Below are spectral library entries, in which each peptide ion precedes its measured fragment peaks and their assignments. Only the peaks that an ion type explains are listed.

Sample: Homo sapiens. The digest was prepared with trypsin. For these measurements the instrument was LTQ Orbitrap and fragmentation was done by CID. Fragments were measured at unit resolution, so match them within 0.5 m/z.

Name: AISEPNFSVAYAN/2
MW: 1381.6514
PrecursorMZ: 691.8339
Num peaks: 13
383.29 18 b4-H2O+
438.13 17 y4+
537.09 31 y5+
624.39 44 y6+
625.58 19 y6+ isotope
759.45 100 b7+
771.40 10 y7+
828.49 21 b8-H2O+
846.45 18 b8+
945.52 83 b9+
982.53 47 y9+
1016.63 36 b10+
1250.52 53 b12+
How sure: firm, 99%

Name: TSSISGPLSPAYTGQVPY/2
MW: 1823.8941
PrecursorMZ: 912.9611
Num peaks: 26
279.19 12 y2+
378.23 6 y3+
389.12 4 b4+
458.17 2 b5-H2O+
533.28 4 b6+
664.37 16 y6+
743.53 8 b8+
809.35 7 y7-H2O+
812.44 24 b9-H2O+
813.28 5 b9-H2O+ isotope
830.44 48 b9+
995.35 79 y9+
996.25 9 y9+ isotope
998.59 5 b11+
1082.44 20 y10+
1083.54 4 y10+ isotope
1161.65 16 b12+
1292.38 11 y12+
1349.47 9 y13+
1350.63 2 y13+ isotope
1436.67 7 y14+
1447.58 16 b15+
1448.52 5 b15+ isotope
1528.82 4 b16-H2O+
1546.57 100 b16+
1547.47 29 b16+ isotope
How sure: firm, 99%

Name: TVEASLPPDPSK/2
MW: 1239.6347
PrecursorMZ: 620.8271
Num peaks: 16
331.22 3 y3+
383.33 3 b4-H2O+
488.34 4 b5+
520.71 8 y10++
583.36 32 b6-H2O+
584.26 12 b6-H2O+ isotope
601.24 76 b6+
602.34 15 b6+ isotope
623.24 10 y6-NH3+
640.36 100 y6+
641.47 27 y6+ isotope
753.52 6 y7+
795.53 9 b8+
840.61 12 y8+
911.82 11 y9+
1040.48 10 y10+
How sure: firm, 99%